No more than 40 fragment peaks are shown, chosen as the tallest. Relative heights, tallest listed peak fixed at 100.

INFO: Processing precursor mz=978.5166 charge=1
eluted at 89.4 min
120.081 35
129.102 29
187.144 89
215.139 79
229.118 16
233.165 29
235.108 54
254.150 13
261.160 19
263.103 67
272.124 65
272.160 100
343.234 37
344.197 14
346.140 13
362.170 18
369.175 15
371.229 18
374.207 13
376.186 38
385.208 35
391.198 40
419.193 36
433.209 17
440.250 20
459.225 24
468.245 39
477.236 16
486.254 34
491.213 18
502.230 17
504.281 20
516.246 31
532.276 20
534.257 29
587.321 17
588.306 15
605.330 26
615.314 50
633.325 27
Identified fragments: 272.160 = b3, 187.144 = a2, 215.139 = b2, 272.124 = GVD internal, 615.314 = b6-H2O, 468.245 = b5-H2O, 376.186 = DFI internal, 343.234 = a4, 419.193 = GVDF internal, 385.208 = LGVD internal, 120.081 = F immonium, 486.254 = b5, 633.325 = b6, 605.330 = a6, 371.229 = b4, 362.170 = VDF internal, 491.213 = DFID internal
Best candidate: TLGVDFIDV
How sure: 99%
Mods: none | Formula: C45H71N9O15 | Mass error: +2.4 ppm | Cleavages seen: 5 of 8 | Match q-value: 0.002 | Taxon: Homo sapiens | Order taken from the database: T1-L2, I7-V9

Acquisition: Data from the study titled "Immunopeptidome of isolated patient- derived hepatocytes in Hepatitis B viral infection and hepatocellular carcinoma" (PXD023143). The biological material was derived from Homo sapiens. Sample details: extract: HLA-I bound peptides (immunoprecipitation). No protease was used to prepare these peptides. Acquired on Orbitrap Fusion Lumos with HCD.